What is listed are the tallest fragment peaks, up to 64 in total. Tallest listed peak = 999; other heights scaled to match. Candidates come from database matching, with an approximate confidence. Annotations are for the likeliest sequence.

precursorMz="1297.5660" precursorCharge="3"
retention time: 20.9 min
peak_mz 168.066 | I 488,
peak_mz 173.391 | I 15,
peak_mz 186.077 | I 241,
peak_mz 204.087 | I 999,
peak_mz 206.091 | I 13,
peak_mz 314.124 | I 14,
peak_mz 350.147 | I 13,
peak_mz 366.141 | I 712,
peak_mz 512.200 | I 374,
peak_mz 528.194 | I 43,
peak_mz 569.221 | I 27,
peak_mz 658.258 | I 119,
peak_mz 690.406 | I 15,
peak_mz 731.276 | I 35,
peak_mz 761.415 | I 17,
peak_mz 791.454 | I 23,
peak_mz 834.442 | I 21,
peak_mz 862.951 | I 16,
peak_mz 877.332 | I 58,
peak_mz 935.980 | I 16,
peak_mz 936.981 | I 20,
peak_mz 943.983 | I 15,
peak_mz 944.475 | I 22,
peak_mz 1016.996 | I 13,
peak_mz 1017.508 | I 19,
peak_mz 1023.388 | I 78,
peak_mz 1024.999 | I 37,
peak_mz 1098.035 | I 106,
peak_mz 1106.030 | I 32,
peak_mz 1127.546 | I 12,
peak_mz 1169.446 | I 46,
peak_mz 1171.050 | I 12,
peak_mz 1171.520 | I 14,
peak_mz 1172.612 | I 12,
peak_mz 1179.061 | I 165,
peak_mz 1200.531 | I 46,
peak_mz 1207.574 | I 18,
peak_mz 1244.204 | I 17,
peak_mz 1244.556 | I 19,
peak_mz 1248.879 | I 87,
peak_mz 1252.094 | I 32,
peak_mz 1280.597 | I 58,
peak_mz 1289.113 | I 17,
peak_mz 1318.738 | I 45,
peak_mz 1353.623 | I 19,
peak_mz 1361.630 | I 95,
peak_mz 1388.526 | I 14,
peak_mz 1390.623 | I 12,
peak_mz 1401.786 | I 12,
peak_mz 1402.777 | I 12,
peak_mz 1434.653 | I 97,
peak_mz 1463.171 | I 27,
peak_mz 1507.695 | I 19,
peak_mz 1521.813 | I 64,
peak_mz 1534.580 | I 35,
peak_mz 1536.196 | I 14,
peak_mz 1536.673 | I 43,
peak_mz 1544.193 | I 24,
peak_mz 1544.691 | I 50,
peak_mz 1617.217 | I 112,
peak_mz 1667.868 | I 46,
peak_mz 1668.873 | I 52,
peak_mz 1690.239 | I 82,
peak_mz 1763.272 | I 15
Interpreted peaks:
m/z 690.41: y6
m/z 791.45: y7
m/z 1172.61: b10
m/z 168.07: oxonium HexNAc-2H2O
m/z 186.08: oxonium HexNAc-H2O
m/z 204.09: oxonium HexNAc
m/z 366.14: oxonium HexHexNAc
m/z 512.20: oxonium HexHexNAcFuc
m/z 528.19: oxonium Hex2HexNAc
m/z 761.42: Y1^2+
m/z 834.44: Y1+Fuc^2+
m/z 862.95: Y2^2+
m/z 935.98: Y2+Fuc^2+
m/z 943.98: Y3^2+
m/z 1025.00: Y4^2+
m/z 1106.03: Y5^2+
m/z 1318.74: Y0
m/z 1521.81: Y1
m/z 1667.87: Y1+Fuc
m/z 1668.87: Y1+Fuc 13C
Plausible peptides:
1) KWNVTSLETLK with an N-glycan of about 2571 Da, composition not settled, taking the precursor as the M+1 isotope peak [probable, 90%]
Precursor neutral mass: 3889.676 Da

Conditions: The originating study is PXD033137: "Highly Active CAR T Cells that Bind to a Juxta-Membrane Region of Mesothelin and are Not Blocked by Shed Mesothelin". The sample is from Homo sapiens. Sample details: extract: anti-MSLN affinity-purified shed MSLN, trypsin digest; fraction: pooled fractions. Proteolysis was carried out with trypsin. Recorded on Orbitrap Fusion.